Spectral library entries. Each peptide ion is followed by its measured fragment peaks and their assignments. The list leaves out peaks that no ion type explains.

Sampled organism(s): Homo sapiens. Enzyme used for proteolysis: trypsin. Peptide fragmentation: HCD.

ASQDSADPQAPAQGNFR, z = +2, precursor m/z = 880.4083
-----
1085.555, Intensität 100 <y10>
789.404, Intensität 72 <y7>
860.446, Intensität 21 <y8>
101.072, Intensität 17 <Q immonium>
1200.582, Intensität 12 <y11>
297.157, Intensität 11 <internal-PQA>
493.255, Intensität 10 <y4>
244.094, Intensität 9 <internal-QD>
226.120, Intensität 9 <internal-PQ>
331.127, Intensität 9 <internal-SQD>
675.265, Intensität 8 <b7>
175.120, Intensität 8 <y1>
402.164, Intensität 8 <b4>
657.250, Intensität 6 <b7-H2O>
489.197, Intensität 5 <b5>
1271.612, Intensität 5 <y12>
274.105, Intensität 5 <internal-DSA>
772.379, Intensität 5 <y7-NH3>
216.099, Intensität 5 <internal-SQ>
542.224, Intensität 4 <b6-H2O>
269.126, Intensität 4 <b3-H2O>
412.185, Intensität 4 <internal-ADPQ>
621.314, Intensität 4 <y5>
385.137, Intensität 4 <b4-NH3>
988.499, Intensität 4 <y9>
256.094, Intensität 4 <internal-DSA-H2O>
543.781, Intensität 4 <y10^2 isotope>
543.280, Intensität 3 <y10^2>
313.116, Intensität 3 <internal-SQD-H2O>
971.409, Intensität 3 <b10>
213.088, Intensität 3 <internal-DP>
159.077, Intensität 3 <b2>
1358.644, Intensität 3 <y13>
1473.667, Intensität 3 <y14>
471.186, Intensität 3 <b5-H2O>
1068.525, Intensität 3 <y10-NH3>
368.195, Intensität 3 <internal-QAPA>
-----
Estimated confidence: firm

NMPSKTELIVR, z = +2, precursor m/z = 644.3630
-----
1042.632, Intensität 100 <y9>
521.820, Intensität 75 <y9^2>
218.097, Intensität 49 <a2>
175.120, Intensität 44 <y1>
730.451, Intensität 42 <y6>
945.579, Intensität 24 <y8>
858.546, Intensität 16 <y7>
629.402, Intensität 14 <y5>
246.093, Intensität 13 <b2>
429.777, Intensität 13 <y7^2>
102.056, Intensität 12 <E immonium>
512.814, Intensität 11 <y9-H2O^2>
104.054, Intensität 11 <M immonium>
313.188, Intensität 11 <internal-PSK>
587.339, Intensität 9 <y10^2>
500.360, Intensität 9 <y4>
158.094, Intensität 7 <y1-NH3>
635.847, Intensität 7 <prec-NH3^2>
473.292, Intensität 7 <y8^2>
-----
Estimated confidence: firm